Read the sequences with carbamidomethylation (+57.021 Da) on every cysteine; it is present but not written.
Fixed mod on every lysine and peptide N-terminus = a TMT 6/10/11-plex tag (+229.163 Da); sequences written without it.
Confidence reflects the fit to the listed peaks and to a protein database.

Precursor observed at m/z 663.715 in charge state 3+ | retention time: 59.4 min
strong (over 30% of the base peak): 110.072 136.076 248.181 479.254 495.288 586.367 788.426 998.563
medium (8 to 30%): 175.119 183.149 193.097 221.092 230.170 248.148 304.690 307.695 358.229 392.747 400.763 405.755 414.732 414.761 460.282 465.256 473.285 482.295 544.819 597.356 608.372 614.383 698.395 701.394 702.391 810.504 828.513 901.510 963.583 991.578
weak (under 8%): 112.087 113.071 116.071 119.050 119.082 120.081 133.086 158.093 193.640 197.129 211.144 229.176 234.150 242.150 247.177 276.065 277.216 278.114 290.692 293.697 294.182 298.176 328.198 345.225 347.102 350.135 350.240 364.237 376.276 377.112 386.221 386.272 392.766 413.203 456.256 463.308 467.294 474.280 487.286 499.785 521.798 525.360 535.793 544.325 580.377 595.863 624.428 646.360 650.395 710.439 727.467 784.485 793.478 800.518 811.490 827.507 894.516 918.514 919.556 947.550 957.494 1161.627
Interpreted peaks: 175.119 = y1 +R, 345.225 = y3 +AV, 473.285 = y4 +Q, 586.367 = y5 +I, 701.394 = y6 +D, 788.426 = y7 +S, 901.510 = y8 +L, 998.563 = y9 +P, 499.785 = y9(2+), 1161.627 = y10 +Y, 386.272 = b1 +R, 193.640 = b1(2+), 614.383 = b3 +VE, 307.695 = b3(2+), 727.467 = b4 +I, 364.237 = b4(2+), 828.513 = b5 +T, 414.761 = b5(2+), 991.578 = b6 +Y, 544.819 = b7(2+) +P, 702.391 = b10(2+) +LSD, 158.093 = y1-17, 328.198 = y3-17, 456.256 = y4-17, 597.356 = b3-17, 710.439 = b4-17, 810.504 = b5-18, 811.490 = b5-17, 405.755 = b5-18(2+), 487.286 = b6-18(2+), 800.518 = a5, 963.583 = a6, 183.149 = internal PL-28, 211.144 = internal PL, 242.150 = internal IQ, 298.176 = internal PLS, 413.203 = internal PLSD, 112.087 = immonium R-17, 136.076 = immonium Y, 230.170 = whole tag
Suggested sequence: RVEITYPLSDIQAVR
Confidence: firm
Lower-ranked matches: n/a
Formula: C86[13C]4H150N23[15N]O26
Monoisotopic mass: 1988.1258 Da
Explained intensity: 51%
Bonds covered: 12 of 14
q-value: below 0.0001
Precursor neutral mass: 1988.123 Da

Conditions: organism=Synechococcus elongatus PCC 7942 = FACHB-805. The study installs and optimizes an orthogonal degron system for inducible, controlled protein degradation in the cyanobacterium Synechococcus elongatus PCC 7942. Proteome-wide effects were assessed by TMT-labelled quantitative proteomics comparing uninduced cultures with cultures induced for 2 h and 4 h, three replicates each, all multiplexed in one run. Experimental condition: strain: PCC 7942; method: TMT labelling, nanoLC-MS/MS Q Exactive HF-X, HCD DDA; mixed conditions: uninduced, 2 h induced, 4 h induced degron system (3 replicates each). Cleavage enzyme: trypsin.